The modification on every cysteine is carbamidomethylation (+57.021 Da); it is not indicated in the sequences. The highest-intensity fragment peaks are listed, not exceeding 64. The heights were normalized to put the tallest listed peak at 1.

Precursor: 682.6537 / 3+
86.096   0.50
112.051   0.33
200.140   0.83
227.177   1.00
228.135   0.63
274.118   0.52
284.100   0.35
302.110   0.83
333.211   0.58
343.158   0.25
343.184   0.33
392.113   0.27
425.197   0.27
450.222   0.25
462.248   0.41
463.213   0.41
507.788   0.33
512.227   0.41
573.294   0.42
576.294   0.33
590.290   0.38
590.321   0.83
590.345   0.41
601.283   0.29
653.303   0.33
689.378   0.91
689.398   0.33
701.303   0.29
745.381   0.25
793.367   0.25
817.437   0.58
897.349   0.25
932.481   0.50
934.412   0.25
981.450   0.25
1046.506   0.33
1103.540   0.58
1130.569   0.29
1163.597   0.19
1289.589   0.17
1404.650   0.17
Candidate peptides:
- NIDWLDGEGNDQVQESVK - 0.99
Modifications: none
Elemental formula: C86H132N24O34
Calculated mass: 2044.9338 Da
Error: +2.7 ppm
Intensity explained: 53%
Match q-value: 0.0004
Source protein: Respiratory nitrate reductase 1 alpha chain (narG, P09152)
Residues: 1230-1247
Organism: Escherichia coli
Measured neutral mass: 2044.939 Da
Marked peaks: y3 at 333.211, y4 at 462.248, y5 at 590.321, y6 at 689.378, y7 at 817.437, y8 at 932.481, y9 at 1046.506, y10 at 1103.540, y12 at 1289.589, y13 at 1404.650, b2 at 228.135, b3 at 343.158, y5-NH3 at 573.294, a2 at 200.140, internal DW-CO at 274.118, internal DW at 302.110, L/I immonium at 86.096

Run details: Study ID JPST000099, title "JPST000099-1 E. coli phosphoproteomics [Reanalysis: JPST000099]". organism=Escherichia coli. Sample conditions: extract: phosphopeptide enrichment. Digested with trypsin. Measured on TripleTOF 5600.